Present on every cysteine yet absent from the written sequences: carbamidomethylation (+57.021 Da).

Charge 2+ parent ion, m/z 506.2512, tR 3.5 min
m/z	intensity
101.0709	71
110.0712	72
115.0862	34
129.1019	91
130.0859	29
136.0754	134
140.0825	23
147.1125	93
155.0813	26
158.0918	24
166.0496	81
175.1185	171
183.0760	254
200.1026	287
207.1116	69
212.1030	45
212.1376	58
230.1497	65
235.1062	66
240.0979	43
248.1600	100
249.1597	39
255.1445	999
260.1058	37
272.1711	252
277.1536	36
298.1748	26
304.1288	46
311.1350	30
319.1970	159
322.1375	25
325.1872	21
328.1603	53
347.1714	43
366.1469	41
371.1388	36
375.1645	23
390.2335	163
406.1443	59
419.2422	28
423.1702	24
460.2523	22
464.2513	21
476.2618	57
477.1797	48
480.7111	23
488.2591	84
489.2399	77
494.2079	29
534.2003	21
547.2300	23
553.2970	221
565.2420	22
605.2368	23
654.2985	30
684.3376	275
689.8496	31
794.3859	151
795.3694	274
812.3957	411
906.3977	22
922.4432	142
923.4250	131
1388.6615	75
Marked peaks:
ion	m/z
y1+	147.1125
y2+	248.1600
y3+	319.1970
y4+	390.2335
y5+	553.2970
y5++	277.1536
y6+	684.3376
y7+	812.3957
b2+	200.1026
b3+	328.1603
y1-H2O+	129.1019
y1-NH3+	130.0859
y2-H2O+	230.1497
y7-H2O+	794.3859
y7-NH3+	795.3694
y8-H2O+	922.4432
y8-NH3+	923.4250
b2-NH3+	183.0760
b3-NH3+	311.1350
b5-NH3+	605.2368
int(YA-CO)	207.1116
int(YA)	235.1062
int(QM)	260.1058
int(MYA)	366.1469
int(QMY)	423.1702
int(QMYA)	494.2079
Q immonium	101.0709
Y immonium	136.0754
Match: AQQMYAATK [very high, 99%]
Monoisotopic mass: 1010.4855 Da
Matched intensity: 56%
Backbone bonds with an ion: 7 of 8
Residues the ladder does not order: A1-Q2

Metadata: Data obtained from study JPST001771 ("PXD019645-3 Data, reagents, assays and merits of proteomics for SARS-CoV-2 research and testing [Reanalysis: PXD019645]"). Proteolysis was carried out with trypsin. The instrument was Orbitrap Fusion Lumos.